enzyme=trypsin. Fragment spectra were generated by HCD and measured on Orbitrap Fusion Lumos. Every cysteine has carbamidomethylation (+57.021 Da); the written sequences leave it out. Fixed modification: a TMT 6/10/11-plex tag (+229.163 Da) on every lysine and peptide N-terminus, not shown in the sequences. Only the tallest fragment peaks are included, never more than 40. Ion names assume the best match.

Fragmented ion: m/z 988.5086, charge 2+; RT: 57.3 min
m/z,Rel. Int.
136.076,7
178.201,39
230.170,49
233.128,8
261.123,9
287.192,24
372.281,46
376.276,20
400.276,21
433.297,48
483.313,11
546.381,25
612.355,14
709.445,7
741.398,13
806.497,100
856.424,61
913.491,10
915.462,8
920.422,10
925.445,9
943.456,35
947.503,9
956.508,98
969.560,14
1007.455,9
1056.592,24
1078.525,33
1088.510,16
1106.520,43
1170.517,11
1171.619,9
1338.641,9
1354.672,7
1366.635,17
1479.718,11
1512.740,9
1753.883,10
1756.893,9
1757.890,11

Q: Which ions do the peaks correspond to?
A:
ion	m/z
imm. Y	136.08
whole tag	230.17
int. YP-28	233.13
int. YP	261.12
b1	287.19
a2	372.28
y1	376.28
b2	400.28
y2	433.30
b3-64	483.31
y3	546.38
b4-64	612.36
y4	709.45
b5-64	741.40
y5	806.50
b6-64	856.42
b6	920.42
b7-64	943.46
precursor-64(2+)	956.51
y6	969.56
b7	1007.46
y7	1056.59
b8-64	1106.52
b8	1170.52
y8	1171.62
b10-64	1366.64
b11-64	1479.72
y11-64	1512.74

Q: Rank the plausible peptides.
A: {"GIM(ox)EEDSYPYIGK": "99%"}

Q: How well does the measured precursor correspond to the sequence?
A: Calc. m/z 988.5080, error +0.6 ppm.

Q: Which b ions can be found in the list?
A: b1, b2, b6, b7 and b8.

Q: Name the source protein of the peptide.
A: Pro-cathepsin H (Ctsh, P49935), residues 196 to 208.

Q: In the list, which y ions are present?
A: y1, y2, y3, y4, y5, y6, y7 and y8.